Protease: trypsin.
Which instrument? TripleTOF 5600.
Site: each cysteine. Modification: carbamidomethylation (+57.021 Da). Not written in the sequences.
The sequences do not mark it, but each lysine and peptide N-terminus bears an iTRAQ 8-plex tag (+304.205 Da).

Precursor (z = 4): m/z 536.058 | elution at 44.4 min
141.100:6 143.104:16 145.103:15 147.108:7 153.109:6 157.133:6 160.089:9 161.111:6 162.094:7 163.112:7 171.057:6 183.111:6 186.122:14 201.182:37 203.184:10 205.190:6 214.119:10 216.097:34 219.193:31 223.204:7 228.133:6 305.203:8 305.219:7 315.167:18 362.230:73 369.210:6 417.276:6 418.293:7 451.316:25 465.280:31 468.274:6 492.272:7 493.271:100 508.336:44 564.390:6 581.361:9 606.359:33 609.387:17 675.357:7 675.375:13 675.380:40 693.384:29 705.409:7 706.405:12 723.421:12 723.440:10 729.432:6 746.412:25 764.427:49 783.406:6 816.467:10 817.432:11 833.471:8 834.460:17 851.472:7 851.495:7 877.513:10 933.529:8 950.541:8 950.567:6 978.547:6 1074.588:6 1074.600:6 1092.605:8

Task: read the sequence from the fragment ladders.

The precursor at m/z 536.058, charge 4+, has a neutral mass of 2140.203 Da.

From the C-terminus, the y series, with water plus one proton (19.018) as its origin:
y1 451.316: +432.298 = K(+304.21)
y2 508.336: +57.020 = G
y3 609.387: +101.051 = T
y4 723.421: +114.034 = N
y5 851.495: +128.074 = Q
y6 950.567: +99.072 = V
From the final y ion to the whole peptide (MH+): 1190.64 = a gap, not read here

For the b series, read from the N-terminus and start from a proton (1.007):
b1 362.230: +361.223 = G with the terminal +304.21
b2 493.271: +131.041 = M
b3 606.359: +113.088 = L/I
b4 693.384: +87.025 = S
b5 764.427: +71.043 = A
b6 877.513: +113.086 = L/I
b7 978.547: +101.034 = T
b8 1092.605: +114.058 = N

The complement of y 950.567 lies 99.05 from b 1092.605: V

The sequence assigned to this spectrum is GMLSALTNVVQNTGK, and its computed mass is 2140.214 Da. Caveat: nothing in these steps tells L from I.

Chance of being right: 99%
Interpreted peaks:
451.316  y(1)
508.336  y(2)
609.387  y(3)
305.203  y(3)^2
723.421  y(4)
851.495  y(5)
950.567  y(6)
362.230  b(1)
493.271  b(2)
606.359  b(3)
693.384  b(4)
764.427  b(5)
877.513  b(6)
978.547  b(7)
1092.605  b(8)
705.409  y(4)-H2O
706.405  y(4)-NH3
833.471  y(5)-H2O
834.460  y(5)-NH3
933.529  y(6)-NH3
816.467  y(13)-NH3^2
675.380  b(4)-H2O
746.412  b(5)-H2O
1074.588  b(8)-H2O
465.280  a(2)
186.122  int NV-CO
214.119  int NV
216.097  int TN
228.133  int VQ
315.167  int TNV